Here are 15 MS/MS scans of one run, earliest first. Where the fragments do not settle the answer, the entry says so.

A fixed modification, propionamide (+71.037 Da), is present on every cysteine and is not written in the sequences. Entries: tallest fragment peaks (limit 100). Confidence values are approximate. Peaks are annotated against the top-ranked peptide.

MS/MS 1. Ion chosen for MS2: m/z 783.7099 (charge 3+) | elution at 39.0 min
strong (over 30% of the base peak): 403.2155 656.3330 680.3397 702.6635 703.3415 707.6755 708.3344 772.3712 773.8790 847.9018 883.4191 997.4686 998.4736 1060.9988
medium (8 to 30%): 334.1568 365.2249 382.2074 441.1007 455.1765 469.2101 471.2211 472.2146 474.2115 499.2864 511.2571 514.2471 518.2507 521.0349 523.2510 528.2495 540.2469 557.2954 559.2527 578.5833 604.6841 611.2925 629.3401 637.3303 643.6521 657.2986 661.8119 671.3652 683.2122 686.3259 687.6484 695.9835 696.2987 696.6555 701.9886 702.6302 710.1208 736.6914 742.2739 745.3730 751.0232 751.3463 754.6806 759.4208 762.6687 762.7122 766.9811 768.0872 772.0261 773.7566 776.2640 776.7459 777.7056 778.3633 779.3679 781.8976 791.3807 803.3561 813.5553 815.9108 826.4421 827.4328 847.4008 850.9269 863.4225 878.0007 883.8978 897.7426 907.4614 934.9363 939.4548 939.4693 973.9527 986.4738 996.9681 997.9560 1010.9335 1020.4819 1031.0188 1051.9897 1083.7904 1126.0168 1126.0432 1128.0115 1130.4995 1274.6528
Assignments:
403.22 y3
455.18 b4-NH3
637.33 y11(2+)
656.33 b6
686.33 y12-NH3(2+)
745.37 y13(2+)
759.42 y6
773.88 y14(2+)
777.71 precursor-H2O(3+)
803.36 b7
847.40 y15(2+)
847.90 y15(2+) M+1
907.46 y17-CH4SO(2+)
939.45 y17(2+)
973.95 b18(2+)
996.97 y18(2+)
997.47 y18(2+) M+1
1051.99 y19-H2O(2+)
1061.00 y19(2+)
Matches:
  VEQDLAM[Oxidation]GTDAEGEKIKDPMR - 90%

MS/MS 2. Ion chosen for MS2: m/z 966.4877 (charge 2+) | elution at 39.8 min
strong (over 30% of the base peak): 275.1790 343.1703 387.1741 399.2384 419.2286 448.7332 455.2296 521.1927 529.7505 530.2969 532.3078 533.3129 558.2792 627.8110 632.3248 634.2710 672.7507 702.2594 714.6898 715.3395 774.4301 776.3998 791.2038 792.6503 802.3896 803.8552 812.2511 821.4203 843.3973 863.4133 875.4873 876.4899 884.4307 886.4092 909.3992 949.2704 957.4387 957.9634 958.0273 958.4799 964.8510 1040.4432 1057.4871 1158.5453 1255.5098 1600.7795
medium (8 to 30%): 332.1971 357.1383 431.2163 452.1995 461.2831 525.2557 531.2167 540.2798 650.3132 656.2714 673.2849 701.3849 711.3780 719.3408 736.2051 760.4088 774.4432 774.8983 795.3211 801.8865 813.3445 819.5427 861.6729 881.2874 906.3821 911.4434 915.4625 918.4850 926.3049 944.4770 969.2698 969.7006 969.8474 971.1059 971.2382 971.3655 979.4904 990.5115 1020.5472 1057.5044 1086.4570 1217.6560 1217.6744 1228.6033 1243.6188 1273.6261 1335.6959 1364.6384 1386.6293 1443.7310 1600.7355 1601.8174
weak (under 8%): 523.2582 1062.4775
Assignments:
332.20 y4
399.24 b3
419.23 y5
532.31 y6
627.81 b12-NH3(2+)
715.34 b7
774.43 y8
843.40 b8
875.49 y9
884.43 b18-H2O(2+)
957.96 precursor-NH3(2+)
990.51 y10
1057.49 b10
1158.55 b11
1217.66 y12
1600.78 b15
Matches:
  RIEGSGDQVDTLELSGGAK - 99%

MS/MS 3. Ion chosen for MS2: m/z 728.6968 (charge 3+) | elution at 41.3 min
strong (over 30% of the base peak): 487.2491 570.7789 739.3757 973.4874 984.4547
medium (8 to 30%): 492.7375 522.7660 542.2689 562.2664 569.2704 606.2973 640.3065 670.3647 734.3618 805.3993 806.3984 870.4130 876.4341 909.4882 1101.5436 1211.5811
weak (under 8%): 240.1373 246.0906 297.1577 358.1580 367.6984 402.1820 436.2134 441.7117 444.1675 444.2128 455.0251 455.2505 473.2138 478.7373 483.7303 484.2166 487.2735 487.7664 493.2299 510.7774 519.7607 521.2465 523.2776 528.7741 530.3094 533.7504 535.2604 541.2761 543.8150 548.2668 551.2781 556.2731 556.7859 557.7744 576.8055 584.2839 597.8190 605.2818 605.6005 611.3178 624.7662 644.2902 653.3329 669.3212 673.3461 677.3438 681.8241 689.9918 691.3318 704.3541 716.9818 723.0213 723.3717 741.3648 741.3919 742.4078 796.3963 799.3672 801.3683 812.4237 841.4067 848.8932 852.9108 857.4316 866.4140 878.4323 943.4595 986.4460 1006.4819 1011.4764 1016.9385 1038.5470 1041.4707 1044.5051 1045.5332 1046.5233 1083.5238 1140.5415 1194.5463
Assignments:
246.09 int(MN)
297.16 int(GAPA)
402.18 int(MNVG)
455.25 y10-CH4SO(2+)
478.74 y10-NH3(2+)
483.73 b10-H2O(2+)
484.22 b10-NH3(2+)
487.25 y10(2+)
492.74 b10(2+)
522.77 y11(2+)
530.31 y5
533.75 b11-NH3(2+)
541.28 a6
542.27 b11(2+)
551.28 y12(2+)
562.27 b12-NH3(2+)
569.27 b6
570.78 b12(2+)
606.30 b13(2+)
640.31 b7
670.36 y7-CH4SO
677.34 y6
681.82 b15-NH3(2+)
723.02 precursor-NH3(3+)
734.36 y7
739.38 b8
805.40 y8
806.40 y8 M+1
870.41 b9
876.43 y9
909.49 y10-CH4SO
973.49 y10
984.45 b10
1083.52 b11
1101.54 y12
1140.54 b12
1194.55 b13-NH3
1211.58 b13
Matches:
  SGSHTVAVMNVGAPAAGM[Oxidation]NAAVR - 99%

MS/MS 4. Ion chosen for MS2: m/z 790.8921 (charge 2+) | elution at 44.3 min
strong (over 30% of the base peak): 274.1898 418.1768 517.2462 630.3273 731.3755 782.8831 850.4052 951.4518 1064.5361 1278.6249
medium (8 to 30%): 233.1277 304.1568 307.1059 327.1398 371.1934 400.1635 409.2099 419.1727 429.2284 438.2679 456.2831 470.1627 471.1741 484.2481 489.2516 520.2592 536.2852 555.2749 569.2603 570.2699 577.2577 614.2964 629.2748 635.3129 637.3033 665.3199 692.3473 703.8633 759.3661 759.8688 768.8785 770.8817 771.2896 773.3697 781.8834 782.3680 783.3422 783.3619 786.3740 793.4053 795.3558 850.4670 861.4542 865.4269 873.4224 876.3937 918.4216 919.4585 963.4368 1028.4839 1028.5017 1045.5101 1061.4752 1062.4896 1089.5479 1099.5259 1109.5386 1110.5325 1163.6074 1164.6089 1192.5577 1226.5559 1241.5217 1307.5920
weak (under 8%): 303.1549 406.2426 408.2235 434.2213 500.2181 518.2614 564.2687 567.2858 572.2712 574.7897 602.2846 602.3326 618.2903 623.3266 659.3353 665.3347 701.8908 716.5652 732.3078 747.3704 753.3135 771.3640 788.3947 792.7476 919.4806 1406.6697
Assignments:
274.19 y2
400.16 b3-H2O
418.18 b3
456.28 int(KDVL)
489.25 a4
500.22 b4-NH3
517.25 b4
536.29 y4
602.33 a5
630.33 b5
665.32 y5
703.86 y12(2+)
731.38 b6
771.36 b7-NH3
781.88 precursor-H2O(2+)
782.37 precursor-NH3(2+)
788.39 b7
850.41 y7
951.45 y8
1028.48 b9-NH3
1045.51 b9
1064.54 y9
1163.61 y10
1164.61 y10 M+1
1192.56 b10
1278.62 y11
1307.59 b11
1406.67 b12
Matches:
  CKDVLTGQEFDVR - 99%

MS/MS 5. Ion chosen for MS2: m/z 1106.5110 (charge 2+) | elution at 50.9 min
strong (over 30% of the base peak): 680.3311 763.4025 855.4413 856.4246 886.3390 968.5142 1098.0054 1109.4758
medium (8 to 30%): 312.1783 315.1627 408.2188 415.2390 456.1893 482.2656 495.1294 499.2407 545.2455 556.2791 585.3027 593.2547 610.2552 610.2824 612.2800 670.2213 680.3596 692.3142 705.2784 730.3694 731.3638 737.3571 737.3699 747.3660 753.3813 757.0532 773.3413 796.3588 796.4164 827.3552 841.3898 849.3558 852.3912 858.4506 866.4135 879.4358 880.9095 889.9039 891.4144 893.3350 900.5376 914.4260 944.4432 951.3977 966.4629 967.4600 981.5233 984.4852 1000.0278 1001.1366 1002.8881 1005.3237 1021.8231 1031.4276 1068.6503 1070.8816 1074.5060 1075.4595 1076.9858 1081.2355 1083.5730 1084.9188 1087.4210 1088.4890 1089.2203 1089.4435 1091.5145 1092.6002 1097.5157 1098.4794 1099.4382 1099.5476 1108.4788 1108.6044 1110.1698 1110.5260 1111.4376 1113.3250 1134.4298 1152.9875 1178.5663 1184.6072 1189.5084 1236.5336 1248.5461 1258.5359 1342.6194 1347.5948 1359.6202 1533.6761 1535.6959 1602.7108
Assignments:
593.25 y4-NH3
610.28 y4
680.33 b7
737.36 b8
773.34 y5
966.46 b10
1088.49 y8
1097.52 precursor-H2O(2+)
1098.01 precursor-NH3(2+)
1189.51 y9
1236.53 b13-NH3
1347.59 y11
1602.71 b16
Matches:
  GGLDVTHGQTGTESVYCNFR - 90%

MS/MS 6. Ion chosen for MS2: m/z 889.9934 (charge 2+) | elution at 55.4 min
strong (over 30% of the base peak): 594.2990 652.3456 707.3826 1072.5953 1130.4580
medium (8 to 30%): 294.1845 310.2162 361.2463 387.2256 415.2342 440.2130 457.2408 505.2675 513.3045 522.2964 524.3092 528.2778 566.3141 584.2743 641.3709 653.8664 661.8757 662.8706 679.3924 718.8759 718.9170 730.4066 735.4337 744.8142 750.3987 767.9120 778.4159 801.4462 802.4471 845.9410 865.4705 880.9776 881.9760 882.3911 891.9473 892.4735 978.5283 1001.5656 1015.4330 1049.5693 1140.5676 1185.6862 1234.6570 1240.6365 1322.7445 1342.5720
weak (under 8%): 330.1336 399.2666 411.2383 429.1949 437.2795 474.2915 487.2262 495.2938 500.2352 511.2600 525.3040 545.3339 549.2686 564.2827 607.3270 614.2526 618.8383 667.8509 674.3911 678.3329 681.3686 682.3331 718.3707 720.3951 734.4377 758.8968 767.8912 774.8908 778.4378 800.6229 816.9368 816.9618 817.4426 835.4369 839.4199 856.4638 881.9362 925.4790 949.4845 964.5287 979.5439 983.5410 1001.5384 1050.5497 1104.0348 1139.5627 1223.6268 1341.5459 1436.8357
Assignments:
440.21 b5-NH3
457.24 b5
474.29 y4
545.33 y5
594.30 b6
661.88 y13(2+)
679.39 a7
707.38 b7
730.41 y7
758.90 b16-NH3(2+)
778.42 b8
801.45 y8
816.94 b17(2+)
817.44 b17(2+) M+1
880.98 precursor-H2O(2+)
978.53 b10
983.54 y10-H2O
1001.57 y10
1049.57 b11
1072.60 y11
1185.69 y12
1234.66 b13
1322.74 y13
Matches:
  GNTALHIASLAGQAEVVK - 99%

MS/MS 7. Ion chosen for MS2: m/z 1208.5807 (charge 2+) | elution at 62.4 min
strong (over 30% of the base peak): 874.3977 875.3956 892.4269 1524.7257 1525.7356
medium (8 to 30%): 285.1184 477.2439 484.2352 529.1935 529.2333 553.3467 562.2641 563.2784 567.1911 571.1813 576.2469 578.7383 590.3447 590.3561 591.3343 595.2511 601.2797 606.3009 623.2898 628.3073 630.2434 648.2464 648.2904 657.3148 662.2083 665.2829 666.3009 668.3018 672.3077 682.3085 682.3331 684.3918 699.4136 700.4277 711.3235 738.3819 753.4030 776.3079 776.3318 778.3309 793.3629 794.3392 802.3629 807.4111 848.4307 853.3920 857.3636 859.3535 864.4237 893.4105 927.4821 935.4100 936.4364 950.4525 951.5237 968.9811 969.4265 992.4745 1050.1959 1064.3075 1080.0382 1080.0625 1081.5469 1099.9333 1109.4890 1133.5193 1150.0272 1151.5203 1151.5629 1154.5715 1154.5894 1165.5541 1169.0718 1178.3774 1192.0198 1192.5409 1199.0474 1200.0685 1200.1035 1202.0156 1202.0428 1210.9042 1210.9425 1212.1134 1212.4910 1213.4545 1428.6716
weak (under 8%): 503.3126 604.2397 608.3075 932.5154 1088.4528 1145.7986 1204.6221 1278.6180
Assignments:
477.24 y4
576.25 b5-H2O
590.34 y5
665.28 b6
753.40 y6
776.33 b7-NH3
793.36 b7
807.41 y7-NH3
864.42 a8
874.40 b8-H2O
875.40 b8-NH3
892.43 b8
968.98 y19(2+)
1154.59 y11
1200.07 precursor-NH3(2+)
1524.73 y15
1525.74 y15 M+1
Matches:
  TYNTNAQVPDSAGTATAYLCGVK - 90%

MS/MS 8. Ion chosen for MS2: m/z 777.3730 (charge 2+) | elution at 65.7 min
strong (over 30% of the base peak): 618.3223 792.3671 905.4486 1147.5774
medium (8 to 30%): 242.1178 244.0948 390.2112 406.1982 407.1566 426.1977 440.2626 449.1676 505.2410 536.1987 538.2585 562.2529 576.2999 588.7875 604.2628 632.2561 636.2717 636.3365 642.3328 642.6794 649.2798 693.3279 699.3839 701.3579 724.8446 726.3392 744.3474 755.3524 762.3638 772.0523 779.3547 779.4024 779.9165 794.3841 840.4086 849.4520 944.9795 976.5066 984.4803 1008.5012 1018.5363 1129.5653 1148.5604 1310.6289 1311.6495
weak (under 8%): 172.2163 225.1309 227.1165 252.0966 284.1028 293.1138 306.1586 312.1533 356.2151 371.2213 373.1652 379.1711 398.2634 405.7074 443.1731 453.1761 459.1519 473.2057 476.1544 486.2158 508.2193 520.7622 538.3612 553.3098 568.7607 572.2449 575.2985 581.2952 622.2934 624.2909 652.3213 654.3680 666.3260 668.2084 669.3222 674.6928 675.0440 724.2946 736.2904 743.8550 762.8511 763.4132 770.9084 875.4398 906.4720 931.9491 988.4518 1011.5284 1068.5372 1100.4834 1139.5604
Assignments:
244.09 b2
356.22 int(ELL)
390.21 y3
406.20 int(YEL)
407.16 b3
505.24 y4
536.20 b4
618.32 y5
632.26 b5-NH3
649.28 b5
744.35 b6-H2O
762.36 b6
792.37 y6
905.45 y7
1018.54 y8
1129.57 y9-H2O
1147.58 y9
1310.63 y10
Matches:
  DQYELLCLDNTR - 99%

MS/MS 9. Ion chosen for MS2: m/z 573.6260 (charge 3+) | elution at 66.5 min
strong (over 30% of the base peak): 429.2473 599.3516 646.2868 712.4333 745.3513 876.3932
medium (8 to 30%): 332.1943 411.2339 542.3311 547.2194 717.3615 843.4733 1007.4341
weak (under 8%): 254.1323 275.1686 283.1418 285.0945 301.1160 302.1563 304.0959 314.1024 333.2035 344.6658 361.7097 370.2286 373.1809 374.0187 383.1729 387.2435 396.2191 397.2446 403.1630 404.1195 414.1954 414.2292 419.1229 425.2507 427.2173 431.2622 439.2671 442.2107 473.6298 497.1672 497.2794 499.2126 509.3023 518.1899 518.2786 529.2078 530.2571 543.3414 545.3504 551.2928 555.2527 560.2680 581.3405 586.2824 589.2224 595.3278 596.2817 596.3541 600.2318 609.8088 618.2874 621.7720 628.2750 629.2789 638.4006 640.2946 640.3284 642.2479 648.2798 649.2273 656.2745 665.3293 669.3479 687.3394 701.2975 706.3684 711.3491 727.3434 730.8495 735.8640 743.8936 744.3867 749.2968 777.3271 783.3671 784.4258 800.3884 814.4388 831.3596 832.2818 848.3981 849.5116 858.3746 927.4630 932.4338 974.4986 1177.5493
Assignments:
275.17 y3
283.14 int(PGAG)
304.10 int(CE)
332.19 y4
373.18 b6(2+)
403.16 int(CEV)
419.12 int(DCE)
429.25 y5
518.19 int(DCEV)
529.21 b4-H2O
542.33 y6
547.22 b4
599.35 y7
618.29 a5
628.28 b5-H2O
646.29 b5
712.43 y8
717.36 a6
727.34 b6-H2O
745.35 b6
843.47 y9
848.40 a7
858.37 b7-H2O
876.39 b7
974.50 y10
1007.43 b8
1177.55 b10
Matches:
  KDCEVVMMIGLPGAGK - 99%

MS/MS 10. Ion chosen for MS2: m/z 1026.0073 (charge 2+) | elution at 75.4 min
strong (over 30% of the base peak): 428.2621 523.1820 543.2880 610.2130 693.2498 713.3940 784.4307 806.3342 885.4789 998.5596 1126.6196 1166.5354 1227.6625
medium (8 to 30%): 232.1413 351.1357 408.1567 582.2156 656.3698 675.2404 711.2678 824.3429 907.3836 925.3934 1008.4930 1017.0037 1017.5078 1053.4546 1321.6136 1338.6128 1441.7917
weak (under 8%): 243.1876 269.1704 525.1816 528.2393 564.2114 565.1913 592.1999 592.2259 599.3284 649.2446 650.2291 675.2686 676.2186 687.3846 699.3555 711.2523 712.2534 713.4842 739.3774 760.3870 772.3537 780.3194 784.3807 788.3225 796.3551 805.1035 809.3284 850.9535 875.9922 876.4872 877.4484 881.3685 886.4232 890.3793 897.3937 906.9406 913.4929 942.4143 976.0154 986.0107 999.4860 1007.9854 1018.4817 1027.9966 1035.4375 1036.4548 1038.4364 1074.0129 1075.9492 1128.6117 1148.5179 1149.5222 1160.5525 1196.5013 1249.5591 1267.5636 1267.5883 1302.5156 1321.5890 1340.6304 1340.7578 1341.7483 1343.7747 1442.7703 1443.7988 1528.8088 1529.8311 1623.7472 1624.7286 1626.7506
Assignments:
784.43 b8
885.48 b9
998.56 b10
1017.00 precursor-H2O(2+)
1017.51 precursor-H2O(2+) M+1
1035.44 y9-H2O
1053.45 y9
1148.52 y10-H2O
1149.52 y10-NH3
1166.54 y10
1267.59 y11
Matches:
  GMIPLKGSTLTSPCQDFGK - 20%
  GAFWYRNCHRVNLMGR - 20%
  another sequence or form - 60%
Different peptides fit this precursor.

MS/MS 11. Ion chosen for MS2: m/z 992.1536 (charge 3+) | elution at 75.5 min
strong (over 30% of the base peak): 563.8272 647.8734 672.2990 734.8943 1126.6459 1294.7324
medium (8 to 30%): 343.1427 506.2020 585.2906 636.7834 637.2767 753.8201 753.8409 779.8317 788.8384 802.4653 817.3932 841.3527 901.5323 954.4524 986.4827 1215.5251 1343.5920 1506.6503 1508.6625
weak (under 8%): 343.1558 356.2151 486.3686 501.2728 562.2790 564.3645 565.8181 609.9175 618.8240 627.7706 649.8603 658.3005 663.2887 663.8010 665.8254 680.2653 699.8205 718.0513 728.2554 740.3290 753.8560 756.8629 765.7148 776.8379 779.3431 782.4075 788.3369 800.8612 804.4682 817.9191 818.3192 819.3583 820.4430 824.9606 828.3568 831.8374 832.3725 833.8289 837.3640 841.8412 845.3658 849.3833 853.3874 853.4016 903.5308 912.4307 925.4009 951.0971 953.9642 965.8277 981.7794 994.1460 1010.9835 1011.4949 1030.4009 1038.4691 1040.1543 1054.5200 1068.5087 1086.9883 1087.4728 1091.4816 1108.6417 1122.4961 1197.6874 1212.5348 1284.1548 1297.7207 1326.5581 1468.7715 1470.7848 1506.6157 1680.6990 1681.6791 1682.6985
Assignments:
343.14 int(CPA)
356.22 b3
486.37 y4
563.83 y10(2+)
585.29 b6
647.87 y12(2+)
734.89 y13(2+)
802.47 y7
853.40 b9
901.53 y8
953.96 y17(2+)
954.45 b10
986.48 precursor-NH3(3+)
1010.98 y19(2+)
1068.51 b12
1108.64 y10-H2O
1126.65 y10
1197.69 y11
1215.53 b13
1294.73 y12
1326.56 b15-NH3
1343.59 b15
1468.77 y13
1506.65 b16
1680.70 b17
Matches:
  LLEGDGGPNTGGM[Oxidation]GAYCPAPQVSNDLLLK - 99%

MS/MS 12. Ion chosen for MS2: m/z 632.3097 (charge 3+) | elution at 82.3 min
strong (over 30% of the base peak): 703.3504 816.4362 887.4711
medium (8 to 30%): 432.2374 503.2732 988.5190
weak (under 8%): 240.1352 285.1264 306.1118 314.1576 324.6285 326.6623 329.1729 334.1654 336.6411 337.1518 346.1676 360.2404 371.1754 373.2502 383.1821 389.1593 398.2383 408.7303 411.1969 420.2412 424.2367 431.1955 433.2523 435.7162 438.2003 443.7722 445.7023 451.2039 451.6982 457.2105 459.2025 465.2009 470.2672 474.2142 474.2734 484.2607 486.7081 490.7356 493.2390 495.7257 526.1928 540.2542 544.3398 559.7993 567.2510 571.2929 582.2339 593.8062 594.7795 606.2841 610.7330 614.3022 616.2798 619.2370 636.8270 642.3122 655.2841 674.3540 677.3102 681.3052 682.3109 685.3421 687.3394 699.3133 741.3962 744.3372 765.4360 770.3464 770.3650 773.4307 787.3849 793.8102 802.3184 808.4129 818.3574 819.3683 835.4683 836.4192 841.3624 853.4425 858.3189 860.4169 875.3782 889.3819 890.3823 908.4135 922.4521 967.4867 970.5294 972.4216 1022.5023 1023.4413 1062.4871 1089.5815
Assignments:
432.24 y3
503.27 y4
593.81 y11-NH3(2+)
614.30 y5-H2O
636.83 y12-H2O(2+)
685.34 y6-H2O
703.35 y6
816.44 y7
887.47 y8
889.38 b8-H2O
890.38 b8-NH3
988.52 y9
1089.58 y10
Matches:
  AVCM[Oxidation]LSNTTAIAEAWAR - 90%

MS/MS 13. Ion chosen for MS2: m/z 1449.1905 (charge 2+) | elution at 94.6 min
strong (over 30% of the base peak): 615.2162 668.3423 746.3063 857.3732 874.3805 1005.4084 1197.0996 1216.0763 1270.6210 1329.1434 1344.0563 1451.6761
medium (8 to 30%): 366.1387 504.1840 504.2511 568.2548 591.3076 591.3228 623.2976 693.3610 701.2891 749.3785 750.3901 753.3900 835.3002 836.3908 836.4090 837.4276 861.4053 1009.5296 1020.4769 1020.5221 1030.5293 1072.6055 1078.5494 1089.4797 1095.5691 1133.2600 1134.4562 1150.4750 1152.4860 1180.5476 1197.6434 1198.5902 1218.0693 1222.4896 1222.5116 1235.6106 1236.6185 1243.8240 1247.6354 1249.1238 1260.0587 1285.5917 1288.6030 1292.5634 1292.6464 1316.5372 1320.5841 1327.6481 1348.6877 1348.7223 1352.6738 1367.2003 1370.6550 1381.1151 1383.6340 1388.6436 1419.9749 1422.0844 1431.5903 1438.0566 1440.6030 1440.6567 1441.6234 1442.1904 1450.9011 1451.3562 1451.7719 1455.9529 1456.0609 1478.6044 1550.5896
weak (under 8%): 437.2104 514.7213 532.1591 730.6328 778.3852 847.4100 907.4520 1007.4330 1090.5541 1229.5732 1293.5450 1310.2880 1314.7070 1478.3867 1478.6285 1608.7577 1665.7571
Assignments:
591.31 y5
615.22 b5-H2O
746.31 b6
749.38 y7
836.41 y8
874.38 b7
907.45 y9
1020.52 y10
1150.48 b9
1235.61 y12
1270.62 y23(2+)
1292.56 b11
1327.65 y24(2+)
1348.72 y13
1383.63 y25-NH3(2+)
1440.66 precursor-NH3(2+)
1478.63 b12
Matches:
  NENCTLQFEAAWALTNIASGTSQQTK - 99%

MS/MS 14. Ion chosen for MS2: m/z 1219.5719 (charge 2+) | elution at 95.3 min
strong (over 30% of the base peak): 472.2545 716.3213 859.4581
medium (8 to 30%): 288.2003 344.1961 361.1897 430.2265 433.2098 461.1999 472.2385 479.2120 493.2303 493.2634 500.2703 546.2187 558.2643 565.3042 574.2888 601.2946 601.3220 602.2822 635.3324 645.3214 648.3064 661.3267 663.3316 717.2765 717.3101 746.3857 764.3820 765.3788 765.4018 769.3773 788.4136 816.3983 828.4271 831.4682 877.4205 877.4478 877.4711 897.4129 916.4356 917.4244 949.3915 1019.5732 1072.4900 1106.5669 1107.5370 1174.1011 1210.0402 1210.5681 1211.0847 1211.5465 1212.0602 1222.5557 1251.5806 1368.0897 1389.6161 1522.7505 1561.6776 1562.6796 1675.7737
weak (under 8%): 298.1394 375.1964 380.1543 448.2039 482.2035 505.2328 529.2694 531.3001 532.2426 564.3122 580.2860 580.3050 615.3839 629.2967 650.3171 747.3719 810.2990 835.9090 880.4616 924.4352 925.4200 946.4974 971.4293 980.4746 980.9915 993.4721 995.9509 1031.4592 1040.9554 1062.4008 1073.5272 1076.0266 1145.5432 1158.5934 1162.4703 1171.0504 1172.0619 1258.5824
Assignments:
298.14 int(PEA)
375.20 y3
461.20 b4-H2O
472.25 y4
479.21 b4
574.29 b5-H2O
601.29 y5
645.32 b6-H2O
663.33 b6
716.32 y6
746.39 b7-H2O
764.38 b7
859.46 b8-H2O
877.47 b8
916.44 y8
980.47 y17(2+)
1031.46 y9
1073.53 y19(2+)
1210.57 precursor-H2O(2+)
1258.58 y11
1561.68 y13
1562.68 y13 M+1
Matches:
  YESVIATLCENLDSLDEPEAR - 99%

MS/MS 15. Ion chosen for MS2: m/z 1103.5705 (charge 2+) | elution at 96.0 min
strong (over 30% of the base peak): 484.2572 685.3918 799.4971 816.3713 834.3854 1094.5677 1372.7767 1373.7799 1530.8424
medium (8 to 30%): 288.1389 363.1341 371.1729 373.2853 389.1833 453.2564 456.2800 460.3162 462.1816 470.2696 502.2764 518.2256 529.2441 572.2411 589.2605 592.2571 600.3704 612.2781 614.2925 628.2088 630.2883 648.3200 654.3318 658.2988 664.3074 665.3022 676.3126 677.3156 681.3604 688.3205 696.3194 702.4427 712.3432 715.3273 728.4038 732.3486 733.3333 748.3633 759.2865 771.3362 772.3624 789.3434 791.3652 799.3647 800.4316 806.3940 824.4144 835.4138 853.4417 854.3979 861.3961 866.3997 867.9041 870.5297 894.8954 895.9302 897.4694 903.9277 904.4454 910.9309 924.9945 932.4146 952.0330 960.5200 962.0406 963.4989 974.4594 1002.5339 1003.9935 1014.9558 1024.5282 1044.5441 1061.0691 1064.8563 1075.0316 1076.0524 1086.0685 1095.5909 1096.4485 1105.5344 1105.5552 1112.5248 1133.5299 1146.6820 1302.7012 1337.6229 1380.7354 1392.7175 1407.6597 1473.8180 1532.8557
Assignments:
288.14 b2
371.17 b3-H2O
389.18 b3
460.32 y4
484.26 b4-H2O
648.32 a5
658.30 b5-H2O
676.31 b5
702.44 y6
715.33 b6-H2O
728.40 y13-H2O(2+)
733.33 b6
799.50 y7
806.39 a7
816.37 b7-H2O
834.39 b7
870.53 y8
1044.54 y18-NH3(2+)
1094.57 precursor-H2O(2+)
1146.68 y10
1372.78 y12
1373.78 y12 M+1
1407.66 b12
1473.82 y13
1530.84 y14
Matches:
  TWTLCGTPEYLAPEIILSK - 99%

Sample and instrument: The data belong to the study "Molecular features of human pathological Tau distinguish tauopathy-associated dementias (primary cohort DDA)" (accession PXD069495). The sample analysed here came from Homo sapiens. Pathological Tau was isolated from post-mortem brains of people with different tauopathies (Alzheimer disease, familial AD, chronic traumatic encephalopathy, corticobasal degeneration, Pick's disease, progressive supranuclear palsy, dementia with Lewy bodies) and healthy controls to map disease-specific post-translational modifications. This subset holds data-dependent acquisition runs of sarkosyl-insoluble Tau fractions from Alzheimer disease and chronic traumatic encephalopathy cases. Experimental condition: material: cerebral cortex; clinical group: chronic traumatic encephalopathy; extract: sarkosyl-insoluble fraction. Protease used: trypsin. The measurements were made on timsTOF Pro.